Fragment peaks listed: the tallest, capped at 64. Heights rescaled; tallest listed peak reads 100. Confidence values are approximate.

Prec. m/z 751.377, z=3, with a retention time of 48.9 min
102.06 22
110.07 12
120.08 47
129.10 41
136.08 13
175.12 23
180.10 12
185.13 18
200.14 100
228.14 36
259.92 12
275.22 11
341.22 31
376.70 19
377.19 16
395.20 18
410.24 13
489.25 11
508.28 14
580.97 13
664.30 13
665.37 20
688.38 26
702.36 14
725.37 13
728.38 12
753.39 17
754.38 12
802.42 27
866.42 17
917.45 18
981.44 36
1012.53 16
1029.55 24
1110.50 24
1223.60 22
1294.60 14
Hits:
- NLLGGNLFEALEDNPM(+15.99)LGYR 0.99
Mods: oxidation on M16; Elemental formula: C99H154N26O32S; Monoisotopic mass: 2251.0943 Da; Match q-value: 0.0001; Protein match: Phosphoenolpyruvate synthase (C3Y92_12885, A0A4P6HLI7)
Fragment matches: y1+ at 175.12, y3+ at 395.20, y4+ at 508.28, y6++ at 376.70, y7+ at 866.42, y8+ at 981.44, y9+ at 1110.50, y11+ at 1294.60, b2+ at 228.14, b3+ at 341.22, b10+ at 1029.55, y6-CH4SO+ at 688.38, y7-CH4SO+ at 802.42, y8-CH4SO+ at 917.45, b7-NH3+ at 665.37, a2+ at 200.14, int(AL) at 185.13, immonium E at 102.06, immonium F at 120.08, immonium Y at 136.08

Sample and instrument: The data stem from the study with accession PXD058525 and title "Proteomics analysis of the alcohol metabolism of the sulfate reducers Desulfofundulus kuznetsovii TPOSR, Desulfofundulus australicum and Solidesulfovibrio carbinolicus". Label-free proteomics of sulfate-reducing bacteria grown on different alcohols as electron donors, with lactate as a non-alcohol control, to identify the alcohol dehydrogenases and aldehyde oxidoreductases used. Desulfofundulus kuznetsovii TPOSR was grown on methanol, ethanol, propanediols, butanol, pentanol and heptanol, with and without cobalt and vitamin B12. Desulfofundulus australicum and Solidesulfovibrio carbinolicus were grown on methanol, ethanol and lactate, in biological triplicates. Recorded for this sample: material: cells; genotype: wild type; treatment: electron donor: methanol; dose: 20 mM; medium: sulfate basal medium with cobalt and vitamin B12; time: mid-exponential phase. The peptides come from proteins digested with trypsin. The mass spectrometer used was Orbitrap Exploris 480, with HCD as the fragmentation method.